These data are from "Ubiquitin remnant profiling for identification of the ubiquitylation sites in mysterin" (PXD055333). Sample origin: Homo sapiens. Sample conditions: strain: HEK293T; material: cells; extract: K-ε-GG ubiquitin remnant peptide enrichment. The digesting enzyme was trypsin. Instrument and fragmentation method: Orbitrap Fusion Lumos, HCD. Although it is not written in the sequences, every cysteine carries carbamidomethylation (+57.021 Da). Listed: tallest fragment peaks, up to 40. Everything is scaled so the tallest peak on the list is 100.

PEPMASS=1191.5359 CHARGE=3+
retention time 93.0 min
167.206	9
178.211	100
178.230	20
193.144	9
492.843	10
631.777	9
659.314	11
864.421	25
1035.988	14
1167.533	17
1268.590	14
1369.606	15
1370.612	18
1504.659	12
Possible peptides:
  GADPFK[GG]GDPFQNDPFAEQQTTSTDPFGGDPFK: 60%
  none of these: 40%
Ion assignments: internal-PFK[GG]GD = 659.314, y8 = 864.421, y11 = 1167.533, y12 = 1268.590, y13 = 1369.606, b12-H2O = 1370.612